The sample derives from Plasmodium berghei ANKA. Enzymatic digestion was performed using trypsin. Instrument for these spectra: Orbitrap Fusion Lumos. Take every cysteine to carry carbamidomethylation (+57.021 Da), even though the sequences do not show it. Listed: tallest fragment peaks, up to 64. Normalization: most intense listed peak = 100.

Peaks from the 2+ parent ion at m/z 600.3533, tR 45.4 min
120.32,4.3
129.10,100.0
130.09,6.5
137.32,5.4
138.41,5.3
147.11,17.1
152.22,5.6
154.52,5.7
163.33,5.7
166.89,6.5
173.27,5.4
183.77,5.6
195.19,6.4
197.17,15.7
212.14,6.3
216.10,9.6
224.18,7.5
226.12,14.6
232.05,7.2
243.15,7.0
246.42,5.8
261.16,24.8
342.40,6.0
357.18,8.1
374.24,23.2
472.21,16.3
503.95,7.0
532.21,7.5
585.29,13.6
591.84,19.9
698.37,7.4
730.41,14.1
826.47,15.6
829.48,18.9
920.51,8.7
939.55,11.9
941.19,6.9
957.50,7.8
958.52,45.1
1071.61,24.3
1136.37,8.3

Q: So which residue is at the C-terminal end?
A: Lysine [K].

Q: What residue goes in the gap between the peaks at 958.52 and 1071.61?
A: For a gap of 113.09, the match is leucine or isoleucine (L/I), with residue mass 113.08.

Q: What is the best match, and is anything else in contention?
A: KIEVNEILNK - firm, 99%

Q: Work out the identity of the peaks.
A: y1-H2O at 129.10 | y1-NH3 at 130.09 | y1 at 147.11 | b2-H2O at 224.18 | y2-H2O at 243.15 | y2 at 261.16 | int(NEI) at 357.18 | y3 at 374.24 | int(EVNE) at 472.21 | parent-NH3++ at 591.84 | y6 at 730.41 | b7 at 826.47 | y7 at 829.48 | b8 at 939.55 | y8 at 958.52 | y9 at 1071.61

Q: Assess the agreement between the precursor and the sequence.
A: The calculated m/z equals 600.3533; accordingly, the error equals -0.1 ppm.

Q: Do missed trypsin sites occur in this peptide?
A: Missed sites: 1, after K1.

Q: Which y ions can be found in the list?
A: y1, y2, y3, y6, y7, y8 and y9.